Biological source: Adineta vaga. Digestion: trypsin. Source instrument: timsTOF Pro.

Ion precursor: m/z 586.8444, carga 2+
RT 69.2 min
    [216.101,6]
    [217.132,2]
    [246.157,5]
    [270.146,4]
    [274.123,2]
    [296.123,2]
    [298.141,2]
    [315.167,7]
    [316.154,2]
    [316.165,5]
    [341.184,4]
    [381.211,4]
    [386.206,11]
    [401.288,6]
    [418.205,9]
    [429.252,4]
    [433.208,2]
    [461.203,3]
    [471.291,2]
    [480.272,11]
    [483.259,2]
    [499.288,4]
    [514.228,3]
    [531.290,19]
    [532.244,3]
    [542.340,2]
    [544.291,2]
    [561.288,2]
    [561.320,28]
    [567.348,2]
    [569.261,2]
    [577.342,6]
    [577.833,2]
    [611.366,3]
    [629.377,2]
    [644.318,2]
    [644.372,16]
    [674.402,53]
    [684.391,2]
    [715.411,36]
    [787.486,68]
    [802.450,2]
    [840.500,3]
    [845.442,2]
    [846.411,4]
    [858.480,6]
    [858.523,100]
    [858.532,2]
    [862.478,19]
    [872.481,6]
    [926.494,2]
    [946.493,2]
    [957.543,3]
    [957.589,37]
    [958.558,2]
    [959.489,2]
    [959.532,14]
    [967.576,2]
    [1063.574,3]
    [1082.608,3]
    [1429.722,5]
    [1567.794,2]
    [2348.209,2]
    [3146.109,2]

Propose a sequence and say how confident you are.
TNVALLC[Carbamidomethyl]ILR
Est. probability: 0.99
Competing matches: none close

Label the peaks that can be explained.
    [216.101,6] [b2]
    [217.132,2] [?]
    [246.157,5] [?]
    [270.146,4] [?]
    [274.123,2] [int LC[Carbamidomethyl]]
    [296.123,2] [?]
    [298.141,2] [b3-NH3]
    [315.167,7] [b3]
    [316.154,2] [?]
    [316.165,5] [?]
    [341.184,4] [?]
    [381.211,4] [?]
    [386.206,11] [b4]
    [401.288,6] [y3]
    [418.205,9] [?]
    [429.252,4] [?]
    [433.208,2] [?]
    [461.203,3] [?]
    [471.291,2] [a5]
    [480.272,11] [?]
    [483.259,2] [?]
    [499.288,4] [b5]
    [514.228,3] [?]
    [531.290,19] [?]
    [532.244,3] [?]
    [542.340,2] [?]
    [544.291,2] [y4-NH3]
    [561.288,2] [?]
    [561.320,28] [y4]
    [567.348,2] [?]
    [569.261,2] [?]
    [577.342,6] [?]
    [577.833,2] [?]
    [611.366,3] [?]
    [629.377,2] [?]
    [644.318,2] [?]
    [644.372,16] [?]
    [674.402,53] [y5]
    [684.391,2] [?]
    [715.411,36] [?]
    [787.486,68] [y6]
    [802.450,2] [?]
    [840.500,3] [?]
    [845.442,2] [?]
    [846.411,4] [?]
    [858.480,6] [?]
    [858.523,100] [y7]
    [858.532,2] [?]
    [862.478,19] [?]
    [872.481,6] [?]
    [926.494,2] [?]
    [946.493,2] [?]
    [957.543,3] [?]
    [957.589,37] [y8]
    [958.558,2] [?]
    [959.489,2] [?]
    [959.532,14] [?]
    [967.576,2] [?]
    [1063.574,3] [?]
    [1082.608,3] [?]
    [1429.722,5] [?]
    [1567.794,2] [?]
    [2348.209,2] [?]
    [3146.109,2] [?]